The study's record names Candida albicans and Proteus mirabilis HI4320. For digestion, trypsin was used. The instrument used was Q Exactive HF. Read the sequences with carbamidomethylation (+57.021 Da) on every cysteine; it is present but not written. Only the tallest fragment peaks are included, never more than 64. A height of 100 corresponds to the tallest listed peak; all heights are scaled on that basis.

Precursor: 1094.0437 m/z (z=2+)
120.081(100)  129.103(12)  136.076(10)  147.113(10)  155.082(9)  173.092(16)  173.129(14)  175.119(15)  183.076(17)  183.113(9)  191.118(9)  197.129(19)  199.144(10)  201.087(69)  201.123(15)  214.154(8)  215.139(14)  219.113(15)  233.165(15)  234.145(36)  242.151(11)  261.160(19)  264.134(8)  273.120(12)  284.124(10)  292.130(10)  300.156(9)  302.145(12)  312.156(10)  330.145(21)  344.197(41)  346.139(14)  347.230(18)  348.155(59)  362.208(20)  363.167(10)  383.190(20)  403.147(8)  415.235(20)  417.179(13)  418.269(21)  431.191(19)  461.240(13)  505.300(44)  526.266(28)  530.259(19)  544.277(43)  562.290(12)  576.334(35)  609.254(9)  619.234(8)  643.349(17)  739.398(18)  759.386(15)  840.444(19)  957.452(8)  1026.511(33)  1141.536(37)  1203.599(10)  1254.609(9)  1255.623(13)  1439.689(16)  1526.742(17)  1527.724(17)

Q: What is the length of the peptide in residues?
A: The peptide is 21 residues long.

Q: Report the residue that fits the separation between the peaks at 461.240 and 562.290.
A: Delta = 101.050; match: threonine (T) (residue mass 101.048).

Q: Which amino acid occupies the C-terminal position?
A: Lysine [K].

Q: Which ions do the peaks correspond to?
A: 147.11 y1 +K | 234.15 y2 +S | 347.23 y3 +L | 418.27 y4 +A | 505.30 y5 +S | 576.33 y6 +A | 739.40 y7 +Y | 840.44 y8 +T | 1026.51 y10 +GE | 1141.54 y11 +N[Deamidated] | 1254.61 y12 +L | 1439.69 y14 +GQ | 1526.74 y15 +S | 201.09 b2 +EA | 348.16 b3 +F | 461.24 b4 +L | 562.29 b5 +T | 129.10 y1-18 | 183.08 b2-18 | 330.15 b3-18 | 544.28 b5-18 | 643.35 b6-18 | 173.09 a2 | 173.13 internal-TV-28 | 183.11 internal-TV-18 | 191.12 internal-AF-28 | 197.13 internal-LT-18 | 201.12 internal-TV | 214.15 internal-QL-28 | 215.14 internal-LT | 219.11 internal-AF | 233.17 internal-FL-28 | 242.15 internal-QL | 261.16 internal-FL | 273.12 internal-SGQ | 344.20 internal-FLT-18 | 362.21 internal-FLT | 403.15 internal-N[Deamidated]GET | 120.08 imm F | 136.08 imm Y | 1255.62 y12 M+1

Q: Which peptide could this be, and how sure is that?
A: EAFLTVSGQLN[Deamidated]GETYASALSK
Certainty: 0.99
Also possible: none close

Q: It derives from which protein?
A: Asparagine--tRNA ligase (asnS, B4EVB9, Proteus mirabilis), residues 205 to 225.